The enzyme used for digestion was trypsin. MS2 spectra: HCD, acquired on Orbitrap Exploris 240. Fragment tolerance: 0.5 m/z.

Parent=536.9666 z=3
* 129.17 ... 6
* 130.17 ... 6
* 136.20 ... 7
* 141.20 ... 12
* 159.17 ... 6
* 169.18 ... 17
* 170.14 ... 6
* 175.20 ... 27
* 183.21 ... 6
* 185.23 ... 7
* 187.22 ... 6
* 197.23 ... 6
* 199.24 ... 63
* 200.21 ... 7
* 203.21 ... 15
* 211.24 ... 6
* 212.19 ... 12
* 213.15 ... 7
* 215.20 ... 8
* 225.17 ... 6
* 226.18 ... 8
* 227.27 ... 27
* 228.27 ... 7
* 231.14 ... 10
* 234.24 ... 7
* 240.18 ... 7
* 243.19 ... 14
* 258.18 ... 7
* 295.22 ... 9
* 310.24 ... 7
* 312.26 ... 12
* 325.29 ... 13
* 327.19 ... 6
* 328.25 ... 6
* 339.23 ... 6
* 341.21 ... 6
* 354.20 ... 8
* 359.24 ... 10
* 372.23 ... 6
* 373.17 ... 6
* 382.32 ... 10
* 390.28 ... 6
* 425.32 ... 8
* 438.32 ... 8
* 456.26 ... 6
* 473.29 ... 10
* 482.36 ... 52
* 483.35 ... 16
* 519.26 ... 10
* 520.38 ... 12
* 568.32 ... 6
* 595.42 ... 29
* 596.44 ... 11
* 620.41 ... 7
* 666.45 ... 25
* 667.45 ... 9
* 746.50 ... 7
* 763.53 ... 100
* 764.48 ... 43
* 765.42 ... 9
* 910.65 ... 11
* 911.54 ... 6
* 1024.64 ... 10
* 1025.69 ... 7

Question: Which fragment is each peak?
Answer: y1 = 175.20, a2 = 199.24, b2 = 227.27, y2-NH3 = 295.22, b3-H2O = 310.24, y2 = 312.26, y7 2+ = 382.32, y3 = 425.32, y4 = 482.36, y4 isotope = 483.35, y5 = 595.42, y5 isotope = 596.44, y6 = 666.45, y6 isotope = 667.45, y7-NH3 = 746.50, y7 = 763.53, y7 isotope = 764.48, y8 = 910.65, y8 isotope = 911.54, y9 = 1024.64, y9 isotope = 1025.69

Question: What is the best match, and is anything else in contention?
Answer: LLTEQNFPAIGIHR
Probability correct: 0.99
Alternatives: none found

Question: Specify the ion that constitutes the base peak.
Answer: The peak at m/z 763.53 comes from y7, that is, the last 7 residues (PAIGIHR), charge 1+.

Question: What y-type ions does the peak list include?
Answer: y1, y2, y3, y4, y5, y6, y7, y8 and y9.

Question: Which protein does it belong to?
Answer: RNA helicase (LOC552515, A0A7M7RBS2), residues 303 to 316.

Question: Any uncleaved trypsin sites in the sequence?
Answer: No.